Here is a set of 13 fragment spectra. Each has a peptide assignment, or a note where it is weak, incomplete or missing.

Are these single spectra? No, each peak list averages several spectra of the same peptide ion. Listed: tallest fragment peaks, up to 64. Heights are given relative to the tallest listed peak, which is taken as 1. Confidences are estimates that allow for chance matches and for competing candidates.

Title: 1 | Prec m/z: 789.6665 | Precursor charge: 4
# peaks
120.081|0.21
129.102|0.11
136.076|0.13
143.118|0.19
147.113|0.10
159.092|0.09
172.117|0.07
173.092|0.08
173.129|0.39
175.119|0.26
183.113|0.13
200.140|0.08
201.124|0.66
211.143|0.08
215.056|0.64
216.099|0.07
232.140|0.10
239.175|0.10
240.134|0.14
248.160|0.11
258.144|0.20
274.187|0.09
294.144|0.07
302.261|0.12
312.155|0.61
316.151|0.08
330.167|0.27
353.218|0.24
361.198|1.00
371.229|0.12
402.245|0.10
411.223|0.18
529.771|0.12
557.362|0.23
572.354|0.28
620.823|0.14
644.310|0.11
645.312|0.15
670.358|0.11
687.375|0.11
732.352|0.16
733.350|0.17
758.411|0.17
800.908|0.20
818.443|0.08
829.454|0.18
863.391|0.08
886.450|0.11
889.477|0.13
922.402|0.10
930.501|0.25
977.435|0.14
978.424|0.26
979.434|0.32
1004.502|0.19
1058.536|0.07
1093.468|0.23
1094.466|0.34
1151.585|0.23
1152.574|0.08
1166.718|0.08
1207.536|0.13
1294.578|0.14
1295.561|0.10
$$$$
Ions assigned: 175.12: y1, 232.14: y2, 402.25: y4, 572.35: y6, 687.38: y7, 758.41: y8, 829.45: y9, 1058.54: b10, 529.77: b10^2+, 800.91: b15^2+, 670.36: y7-NH3, 620.82: b12-H2O^2+, 143.12: a2
Top candidate: LGVHTGLHDQISVQDIGIDNLTAADGLAVGR, probability 90%
Monoisotopic mass: 3154.6371 Da
Residues the ladder does not order: L1-Q10, I11-D15, I16-T22, G26-L27, A28-V29

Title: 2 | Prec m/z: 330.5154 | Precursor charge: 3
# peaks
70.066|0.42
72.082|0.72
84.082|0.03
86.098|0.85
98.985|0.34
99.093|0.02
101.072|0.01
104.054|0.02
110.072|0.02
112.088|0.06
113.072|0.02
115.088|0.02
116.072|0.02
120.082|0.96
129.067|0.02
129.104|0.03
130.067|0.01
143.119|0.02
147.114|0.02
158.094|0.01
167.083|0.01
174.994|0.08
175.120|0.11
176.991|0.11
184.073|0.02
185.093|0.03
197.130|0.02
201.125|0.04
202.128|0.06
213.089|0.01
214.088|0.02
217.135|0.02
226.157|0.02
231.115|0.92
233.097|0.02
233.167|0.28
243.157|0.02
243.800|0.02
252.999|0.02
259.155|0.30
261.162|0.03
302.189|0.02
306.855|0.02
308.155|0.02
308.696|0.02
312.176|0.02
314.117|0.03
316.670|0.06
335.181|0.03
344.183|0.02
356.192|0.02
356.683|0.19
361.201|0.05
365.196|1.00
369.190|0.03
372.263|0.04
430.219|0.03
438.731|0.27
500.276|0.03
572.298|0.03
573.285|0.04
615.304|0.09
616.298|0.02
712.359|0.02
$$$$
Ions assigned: 175.12: y1, 361.20: y2, 259.16: y3^2+, 316.67: y4^2+, 365.20: y5^2+, 243.80: y5^3+, 438.73: y6^2+, 261.16: b2, 158.09: y1-NH3, 500.28: y3-NH3, 615.30: y4-NH3, 308.16: y4-NH3^2+, 712.36: y5-NH3, 356.19: y5-H2O^2+, 356.68: y5-NH3^2+, 430.22: y6-NH3^2+, 233.17: a2, 185.09: int(PD-CO), 213.09: int(PD), 369.19: int(PDR), 70.07: immonium P, 86.10: immonium L/I, 112.09: immonium R-NH3, 120.08: immonium F, 616.30: y4-NH3 isotope
Top candidate: LFPDRWR, probability 99%
Monoisotopic mass: 988.5243 Da
Residues the ladder does not order: none

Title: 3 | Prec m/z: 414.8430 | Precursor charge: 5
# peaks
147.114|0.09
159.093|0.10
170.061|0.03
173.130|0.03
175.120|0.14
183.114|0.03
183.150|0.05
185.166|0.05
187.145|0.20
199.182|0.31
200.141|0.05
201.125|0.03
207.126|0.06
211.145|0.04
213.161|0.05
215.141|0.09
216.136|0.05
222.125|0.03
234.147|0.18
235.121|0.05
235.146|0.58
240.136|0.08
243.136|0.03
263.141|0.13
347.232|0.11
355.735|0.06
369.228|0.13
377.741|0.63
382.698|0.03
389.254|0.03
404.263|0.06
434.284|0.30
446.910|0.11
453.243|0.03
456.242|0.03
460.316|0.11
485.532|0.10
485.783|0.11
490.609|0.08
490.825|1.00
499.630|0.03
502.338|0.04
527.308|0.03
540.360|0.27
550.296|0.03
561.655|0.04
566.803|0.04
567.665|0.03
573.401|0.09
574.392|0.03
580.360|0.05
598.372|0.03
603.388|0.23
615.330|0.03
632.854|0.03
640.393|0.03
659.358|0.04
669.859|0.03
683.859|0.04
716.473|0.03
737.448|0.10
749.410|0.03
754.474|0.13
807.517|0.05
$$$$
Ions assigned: 147.11: y1, 234.15: y2, 347.23: y3, 460.32: y4, 573.40: y5, 355.74: y6^2+, 807.52: y7, 404.26: y7^2+, 243.14: b2, 749.41: b12^2+, 216.14: y2-H2O, 453.24: b7-H2O^2+, 215.14: a2, 159.09: immonium W
Top candidate: LEKWQTHLINPHIILSK, probability 99%
Monoisotopic mass: 2069.1786 Da
Residues the ladder does not order: L1-E2, K3-N10

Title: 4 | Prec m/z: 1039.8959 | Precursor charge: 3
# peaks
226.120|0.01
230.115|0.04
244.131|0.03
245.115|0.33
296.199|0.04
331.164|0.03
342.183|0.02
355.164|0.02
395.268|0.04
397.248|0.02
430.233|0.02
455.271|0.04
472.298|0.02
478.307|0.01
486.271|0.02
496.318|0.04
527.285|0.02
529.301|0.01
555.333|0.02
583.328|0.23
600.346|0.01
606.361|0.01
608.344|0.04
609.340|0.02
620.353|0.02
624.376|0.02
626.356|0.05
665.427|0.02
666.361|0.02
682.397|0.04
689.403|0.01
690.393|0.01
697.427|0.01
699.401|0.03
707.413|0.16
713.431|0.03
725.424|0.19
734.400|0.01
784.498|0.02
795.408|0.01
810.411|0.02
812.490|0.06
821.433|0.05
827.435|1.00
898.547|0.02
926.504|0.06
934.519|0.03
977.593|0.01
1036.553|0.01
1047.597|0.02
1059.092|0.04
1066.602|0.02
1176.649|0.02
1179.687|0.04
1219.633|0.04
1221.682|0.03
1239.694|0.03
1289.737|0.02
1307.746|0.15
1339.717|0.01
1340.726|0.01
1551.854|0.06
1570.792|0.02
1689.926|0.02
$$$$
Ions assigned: 620.35: y5, 734.40: y6, 821.43: y7, 934.52: y8, 1047.60: y9, 1176.65: y10, 1339.72: y11, 1239.69: b12, 725.42: b14^2+, 455.27: y4-H2O, 1221.68: b12-H2O, 1340.73: y11 isotope
Top candidate: KINGSYHAVVGLPLVETYELLSNFNALR, probability 90%
Monoisotopic mass: 3116.6659 Da
Residues the ladder does not order: K1-L12, P13-L14, V15-T17, F24-R28

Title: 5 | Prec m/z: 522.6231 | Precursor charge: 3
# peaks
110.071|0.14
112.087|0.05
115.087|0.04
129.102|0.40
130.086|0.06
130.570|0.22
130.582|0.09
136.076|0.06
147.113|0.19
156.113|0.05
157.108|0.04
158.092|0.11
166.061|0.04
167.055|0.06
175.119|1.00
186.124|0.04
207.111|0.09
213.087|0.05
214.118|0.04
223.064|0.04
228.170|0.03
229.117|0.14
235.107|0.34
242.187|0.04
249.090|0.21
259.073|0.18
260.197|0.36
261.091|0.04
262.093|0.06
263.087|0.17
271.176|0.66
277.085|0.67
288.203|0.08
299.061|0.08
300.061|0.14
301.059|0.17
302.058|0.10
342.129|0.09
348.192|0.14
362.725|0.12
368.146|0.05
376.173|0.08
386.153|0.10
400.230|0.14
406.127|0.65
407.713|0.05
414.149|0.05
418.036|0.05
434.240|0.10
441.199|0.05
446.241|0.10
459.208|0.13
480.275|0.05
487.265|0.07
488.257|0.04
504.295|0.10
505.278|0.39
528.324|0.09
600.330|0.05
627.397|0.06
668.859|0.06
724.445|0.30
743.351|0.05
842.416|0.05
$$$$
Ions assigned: 175.12: y1, 400.23: y3, 528.32: y4, 627.40: y5, 724.45: y6, 362.73: y6^2+, 600.33: y10^2+, 668.86: y11^2+, 446.24: y11^3+, 743.35: b6, 842.42: b7, 157.11: y1-H2O, 158.09: y1-NH3, 110.07: immonium H, 112.09: immonium R-NH3
Top candidate: KTHFDNVPVKPQR, probability 99%
Monoisotopic mass: 1564.8474 Da
Residues the ladder does not order: K1-T2, F4-N6, P11-Q12

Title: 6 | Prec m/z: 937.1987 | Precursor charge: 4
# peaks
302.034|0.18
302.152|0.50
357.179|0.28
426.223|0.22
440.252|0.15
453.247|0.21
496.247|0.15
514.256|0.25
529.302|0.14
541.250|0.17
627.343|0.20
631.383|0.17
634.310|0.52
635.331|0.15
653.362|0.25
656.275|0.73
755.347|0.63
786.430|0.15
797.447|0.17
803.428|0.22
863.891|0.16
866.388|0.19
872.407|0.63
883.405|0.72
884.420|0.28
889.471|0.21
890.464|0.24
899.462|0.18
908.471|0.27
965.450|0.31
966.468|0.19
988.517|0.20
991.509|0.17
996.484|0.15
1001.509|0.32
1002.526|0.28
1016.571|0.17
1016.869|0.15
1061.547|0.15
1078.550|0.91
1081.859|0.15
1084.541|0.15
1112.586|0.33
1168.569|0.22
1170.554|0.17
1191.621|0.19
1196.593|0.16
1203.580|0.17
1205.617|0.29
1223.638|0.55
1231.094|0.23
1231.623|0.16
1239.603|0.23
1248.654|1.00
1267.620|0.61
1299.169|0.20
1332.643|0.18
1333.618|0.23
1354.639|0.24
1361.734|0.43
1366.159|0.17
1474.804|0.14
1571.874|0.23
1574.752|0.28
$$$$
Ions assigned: 426.22: y3, 541.25: y4, 656.28: y5, 755.35: y6, 883.41: y7, 996.48: y8, 1170.55: y10, 1267.62: y11, 634.31: y11^2+, 1354.64: y12, 872.41: y15^2+, 965.45: y16^2+, 1168.57: y29^3+, 1196.59: b19^2+, 866.39: y7-NH3, 863.89: y15-NH3^2+, 1231.09: b20-H2O^2+, 357.18: int(DLQ), 884.42: y7 isotope
Top candidate: LEN[Deamidated]FSDQDRIDLQKIWPEYSPSSLQVDDNHR, probability 75%; alternatively LENFSDQDRIDLQ[Deamidated]KIWPEYSPSSLQVDDNHR, probability 10%
The site of the modification is ambiguous.

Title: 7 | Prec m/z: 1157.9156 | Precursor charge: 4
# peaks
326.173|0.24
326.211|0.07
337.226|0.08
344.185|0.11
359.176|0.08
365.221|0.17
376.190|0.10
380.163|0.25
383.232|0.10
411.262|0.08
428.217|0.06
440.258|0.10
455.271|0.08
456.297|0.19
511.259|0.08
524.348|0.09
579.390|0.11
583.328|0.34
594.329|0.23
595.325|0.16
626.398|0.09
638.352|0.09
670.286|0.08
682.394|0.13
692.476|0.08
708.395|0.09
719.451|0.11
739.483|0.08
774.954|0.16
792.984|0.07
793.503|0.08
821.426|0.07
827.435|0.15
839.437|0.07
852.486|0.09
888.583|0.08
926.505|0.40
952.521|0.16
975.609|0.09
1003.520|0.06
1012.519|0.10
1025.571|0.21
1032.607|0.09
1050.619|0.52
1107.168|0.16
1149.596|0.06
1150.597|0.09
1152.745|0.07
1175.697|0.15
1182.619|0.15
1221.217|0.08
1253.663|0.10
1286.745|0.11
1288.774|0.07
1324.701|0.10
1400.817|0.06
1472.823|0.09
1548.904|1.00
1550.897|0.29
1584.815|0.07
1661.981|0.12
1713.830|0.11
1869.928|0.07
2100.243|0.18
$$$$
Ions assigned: 456.30: y4, 626.40: y6, 739.48: y7, 975.61: y9, 1175.70: y11, 1288.77: y12, 1548.90: y14, 774.95: y14^2+, 1661.98: y15, 2100.24: y19, 1050.62: y19^2+, 1107.17: y20^2+, 1221.22: y22^2+, 1286.75: y23^2+, 1400.82: y25^2+, 579.39: b6, 692.48: b7, 1152.75: b11, 411.26: y8-NH3^2+, 888.58: b9-H2O, 326.17: int(PID)
Top candidate: LIAPLALTIFVWVFLMN[Deamidated]LMDLLPIDLLPYIAEHVLGLPALR, probability 90%
Monoisotopic mass: 4627.6334 Da
Residues the ladder does not order: L1-A6, T8-V11, W12-M16, N17-L18, D20-L21, P23-L26, P28-Y29, A31-E32, H33-V34, G36-L37, P38-R41

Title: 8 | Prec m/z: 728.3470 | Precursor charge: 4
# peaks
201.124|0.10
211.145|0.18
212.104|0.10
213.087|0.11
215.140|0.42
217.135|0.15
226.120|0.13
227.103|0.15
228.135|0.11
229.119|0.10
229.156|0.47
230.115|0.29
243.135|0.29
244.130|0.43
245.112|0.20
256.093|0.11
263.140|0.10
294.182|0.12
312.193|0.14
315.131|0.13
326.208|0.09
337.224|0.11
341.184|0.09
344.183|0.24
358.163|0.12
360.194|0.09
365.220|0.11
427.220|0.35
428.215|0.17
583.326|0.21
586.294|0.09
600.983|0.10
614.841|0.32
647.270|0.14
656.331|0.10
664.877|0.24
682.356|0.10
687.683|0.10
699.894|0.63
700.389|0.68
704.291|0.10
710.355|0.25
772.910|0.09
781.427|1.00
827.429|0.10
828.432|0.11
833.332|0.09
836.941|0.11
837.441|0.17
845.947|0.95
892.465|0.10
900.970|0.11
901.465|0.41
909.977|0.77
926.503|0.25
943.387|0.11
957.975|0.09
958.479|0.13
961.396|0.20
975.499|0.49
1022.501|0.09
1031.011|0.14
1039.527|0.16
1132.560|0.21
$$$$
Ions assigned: 614.84: y9^2+, 699.89: y11^2+, 781.43: y12^2+, 845.95: y13^2+, 909.98: y14^2+, 975.50: y15^2+, 1039.53: y16^2+, 1132.56: y18^2+, 243.14: b2, 358.16: b3, 647.27: b6, 704.29: b7, 833.33: b8, 961.40: b9, 772.91: y12-NH3^2+, 836.94: y13-H2O^2+, 837.44: y13-NH3^2+, 900.97: y14-H2O^2+, 901.47: y14-NH3^2+, 1031.01: y16-NH3^2+, 943.39: b9-H2O, 215.14: a2, 228.14: int(QV), 315.13: int(GEQ), 700.39: y11^2+ isotope
Top candidate: LEDTGMGEQMQEYAVSQVLHWFRR, probability 90%
Monoisotopic mass: 2909.3589 Da
Residues the ladder does not order: L1-E2, T4-M6, A14-V15, S16-R24

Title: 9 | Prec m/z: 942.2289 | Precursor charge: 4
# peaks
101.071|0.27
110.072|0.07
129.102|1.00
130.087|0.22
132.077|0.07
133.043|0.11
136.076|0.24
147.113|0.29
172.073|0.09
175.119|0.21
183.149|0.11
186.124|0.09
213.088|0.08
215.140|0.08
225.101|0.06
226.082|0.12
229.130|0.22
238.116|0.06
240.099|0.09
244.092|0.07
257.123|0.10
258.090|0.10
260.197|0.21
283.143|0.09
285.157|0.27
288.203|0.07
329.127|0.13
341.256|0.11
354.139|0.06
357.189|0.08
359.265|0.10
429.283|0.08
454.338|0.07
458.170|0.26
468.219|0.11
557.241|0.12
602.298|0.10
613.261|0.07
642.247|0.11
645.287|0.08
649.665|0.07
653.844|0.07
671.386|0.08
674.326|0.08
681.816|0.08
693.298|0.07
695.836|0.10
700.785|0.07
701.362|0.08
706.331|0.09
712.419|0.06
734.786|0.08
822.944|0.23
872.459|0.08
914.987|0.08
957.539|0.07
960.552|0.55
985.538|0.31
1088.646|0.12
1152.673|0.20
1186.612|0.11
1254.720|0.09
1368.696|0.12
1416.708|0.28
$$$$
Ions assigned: 147.11: y1, 260.20: y2, 359.27: y3, 960.55: y9, 1088.65: y10, 822.94: y15^2+, 914.99: y17^2+, 341.26: b3, 454.34: b4, 712.42: b6, 872.46: b7, 985.54: b8, 129.10: y1-H2O, 130.09: y1-NH3, 653.84: b11-H2O^2+, 957.54: a8, 283.14: int(PNA), 329.13: int(PC[Carbamidomethyl]A), 458.17: int(PC[Carbamidomethyl]AE), 468.22: int(PNQQ), 557.24: int(PC[Carbamidomethyl]AEV), 602.30: int(PNAGYV), 642.25: int(PSPC[Carbamidomethyl]AE), 101.07: immonium Q, 133.04: immonium C(cam), 136.08: immonium Y
Top candidate: KIVLEEC[Carbamidomethyl]LPNQQQN[Deamidated]QNPSPC[Carbamidomethyl]AEVKPNAGYVVLK, probability 30%; alternatively KIVLEEC[Carbamidomethyl]LPNQQQNQN[Deamidated]PSPC[Carbamidomethyl]AEVKPNAGYVVLK, probability 30%; alternatively KIVLEEC[Carbamidomethyl]LPN[Deamidated]QQQNQNPSPC[Carbamidomethyl]AEVKPNAGYVVLK, probability 30%
The site of the modification is ambiguous.

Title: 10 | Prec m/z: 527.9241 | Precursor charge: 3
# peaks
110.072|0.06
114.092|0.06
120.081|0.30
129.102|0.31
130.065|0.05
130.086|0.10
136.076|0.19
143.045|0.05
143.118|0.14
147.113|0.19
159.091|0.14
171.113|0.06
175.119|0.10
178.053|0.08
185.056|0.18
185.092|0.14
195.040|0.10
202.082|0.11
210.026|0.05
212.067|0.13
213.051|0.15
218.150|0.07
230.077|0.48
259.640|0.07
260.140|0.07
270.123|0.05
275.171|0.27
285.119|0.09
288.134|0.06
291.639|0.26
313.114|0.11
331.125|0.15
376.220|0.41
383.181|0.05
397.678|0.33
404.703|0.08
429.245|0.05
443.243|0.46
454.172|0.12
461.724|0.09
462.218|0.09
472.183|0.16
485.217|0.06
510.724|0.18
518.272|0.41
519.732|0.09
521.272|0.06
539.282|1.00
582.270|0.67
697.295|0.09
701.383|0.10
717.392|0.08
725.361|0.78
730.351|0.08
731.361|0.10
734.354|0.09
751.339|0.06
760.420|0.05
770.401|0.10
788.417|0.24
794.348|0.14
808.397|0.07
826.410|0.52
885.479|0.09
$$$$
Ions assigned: 175.12: y1, 485.22: y3, 582.27: y4, 291.64: y4^2+, 697.30: y5, 794.35: y6, 397.68: y6^2+, 701.38: b7, 788.42: b8, 885.48: b9, 443.24: b9^2+, 518.27: y4-CH4SO, 259.64: y4-CH4SO^2+, 730.35: y6-CH4SO, 770.40: b8-H2O, 760.42: a8, 136.08: immonium Y
Top candidate: KLSISDGSPDPYM[Oxidation]R, probability 90%
Monoisotopic mass: 1580.7505 Da
Residues the ladder does not order: K1-G7, Y12-M13

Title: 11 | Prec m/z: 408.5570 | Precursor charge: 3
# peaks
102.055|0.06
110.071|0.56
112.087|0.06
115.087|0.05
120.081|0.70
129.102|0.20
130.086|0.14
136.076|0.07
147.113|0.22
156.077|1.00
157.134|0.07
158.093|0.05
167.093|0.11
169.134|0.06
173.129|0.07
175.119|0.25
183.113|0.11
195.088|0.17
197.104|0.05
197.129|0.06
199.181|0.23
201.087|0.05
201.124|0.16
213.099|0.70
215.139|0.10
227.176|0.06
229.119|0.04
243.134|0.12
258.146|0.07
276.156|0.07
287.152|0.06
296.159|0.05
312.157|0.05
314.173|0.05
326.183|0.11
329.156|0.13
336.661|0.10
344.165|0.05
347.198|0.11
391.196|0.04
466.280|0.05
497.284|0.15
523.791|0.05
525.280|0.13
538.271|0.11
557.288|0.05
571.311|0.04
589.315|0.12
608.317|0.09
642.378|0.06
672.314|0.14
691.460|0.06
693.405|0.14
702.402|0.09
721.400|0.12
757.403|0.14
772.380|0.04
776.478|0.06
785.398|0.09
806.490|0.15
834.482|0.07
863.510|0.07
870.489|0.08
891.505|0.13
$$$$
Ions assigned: 156.08: y1, 213.10: y2, 326.18: y3, 229.12: b2, 785.40: b7, 195.09: y2-H2O, 721.40: b7-CH4SO, 834.48: b8-CH4SO, 497.28: b9-H2O^2+, 201.12: a2, 258.15: a3, 757.40: a7, 329.16: int(DGR), 344.17: int(PVM[Oxidation]), 110.07: immonium H, 112.09: immonium R-NH3
Top candidate: LDGRPVM[Oxidation]IIGH, probability 99%
Monoisotopic mass: 1222.6492 Da
Residues the ladder does not order: L1-D2, G3-M7

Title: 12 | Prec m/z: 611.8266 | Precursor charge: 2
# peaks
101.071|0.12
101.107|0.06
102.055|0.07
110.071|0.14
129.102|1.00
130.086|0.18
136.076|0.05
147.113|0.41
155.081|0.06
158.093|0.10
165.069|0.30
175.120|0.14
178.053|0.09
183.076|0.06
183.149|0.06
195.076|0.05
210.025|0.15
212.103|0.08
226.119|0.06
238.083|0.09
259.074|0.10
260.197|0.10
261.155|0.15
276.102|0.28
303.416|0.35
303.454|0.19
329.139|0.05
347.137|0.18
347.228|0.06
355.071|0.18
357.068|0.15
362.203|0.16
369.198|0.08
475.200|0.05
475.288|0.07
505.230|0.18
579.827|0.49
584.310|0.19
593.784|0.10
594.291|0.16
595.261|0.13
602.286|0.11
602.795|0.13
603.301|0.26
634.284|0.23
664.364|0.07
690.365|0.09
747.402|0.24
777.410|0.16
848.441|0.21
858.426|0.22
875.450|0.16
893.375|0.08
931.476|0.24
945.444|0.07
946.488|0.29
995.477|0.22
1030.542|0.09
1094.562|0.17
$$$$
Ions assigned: 147.11: y1, 260.20: y2, 347.23: y3, 777.41: y8, 848.44: y9, 995.48: y10, 1094.56: y11, 129.10: y1-H2O, 130.09: y1-NH3, 931.48: y10-CH4SO, 1030.54: y11-CH4SO, 945.44: b10-H2O, 101.11: a1, 579.83: precursor-CH4SO^2+
Top candidate: KVM[Oxidation]ANSAASSLK, probability 99%
Monoisotopic mass: 1221.6387 Da
Residues the ladder does not order: N5-S9

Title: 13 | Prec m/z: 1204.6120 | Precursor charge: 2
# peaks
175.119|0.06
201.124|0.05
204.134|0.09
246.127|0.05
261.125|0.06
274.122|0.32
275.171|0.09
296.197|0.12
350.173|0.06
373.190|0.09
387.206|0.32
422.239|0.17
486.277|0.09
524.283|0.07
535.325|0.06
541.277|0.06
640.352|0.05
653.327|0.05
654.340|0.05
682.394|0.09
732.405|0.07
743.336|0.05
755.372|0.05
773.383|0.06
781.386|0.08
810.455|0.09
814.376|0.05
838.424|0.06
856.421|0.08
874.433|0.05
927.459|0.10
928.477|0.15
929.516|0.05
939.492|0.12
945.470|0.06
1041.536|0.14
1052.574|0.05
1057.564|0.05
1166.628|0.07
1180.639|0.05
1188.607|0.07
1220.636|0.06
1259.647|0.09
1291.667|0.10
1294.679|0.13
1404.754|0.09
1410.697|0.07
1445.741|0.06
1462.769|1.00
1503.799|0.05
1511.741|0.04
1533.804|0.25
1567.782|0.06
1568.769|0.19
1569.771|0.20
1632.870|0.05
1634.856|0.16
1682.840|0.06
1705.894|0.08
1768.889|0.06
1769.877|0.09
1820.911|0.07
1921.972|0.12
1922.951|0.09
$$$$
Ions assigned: 204.13: y2, 275.17: y3, 422.24: y4, 535.33: y5, 682.39: y6, 810.46: y7, 939.49: y8, 1052.57: y9, 1922.95: y19, 274.12: b2, 387.21: b3, 486.28: b4, 773.38: b7, 874.43: b8, 945.47: b9, 1220.64: y11-H2O, 1445.74: y14-H2O, 755.37: b7-H2O, 856.42: b8-H2O, 927.46: b9-H2O, 246.13: a2, 373.19: int(C[Carbamidomethyl]LV)
Top candidate: LC[Carbamidomethyl]LVTDATAPAGAN[Deamidated]IEQFIFAGK, probability 99%
Monoisotopic mass: 2407.2093 Da
Residues the ladder does not order: L1-C2, T5-A7, P10-N14, G22-K23

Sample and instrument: Sample origin: Escherichia coli. Peptide fragmentation: HCD.